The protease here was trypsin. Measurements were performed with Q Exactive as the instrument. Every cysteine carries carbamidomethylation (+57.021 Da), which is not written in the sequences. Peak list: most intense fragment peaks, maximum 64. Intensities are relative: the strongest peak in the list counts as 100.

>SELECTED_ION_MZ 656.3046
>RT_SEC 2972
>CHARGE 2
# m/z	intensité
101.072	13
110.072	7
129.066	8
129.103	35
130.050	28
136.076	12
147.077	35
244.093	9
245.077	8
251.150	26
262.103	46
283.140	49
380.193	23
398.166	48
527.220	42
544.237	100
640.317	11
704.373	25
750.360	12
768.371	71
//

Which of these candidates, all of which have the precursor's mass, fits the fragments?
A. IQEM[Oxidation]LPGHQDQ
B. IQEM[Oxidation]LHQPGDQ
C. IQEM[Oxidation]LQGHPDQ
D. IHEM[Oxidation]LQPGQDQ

Option D.

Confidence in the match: near certain, 99%
Assigned peaks: 101.072 Imm-Q, 110.072 Imm-H, 129.066 y1-18, 130.050 y1-17, 147.077 y1, 244.093 y2-18, 245.077 y2-17, 251.150 b2, 262.103 y2, 283.140 internal QPG, 380.193 b3, 398.166 internal PGQD, 544.237 y5, 640.317 b5, 704.373 b6-64, 750.360 b6-18, 768.371 b6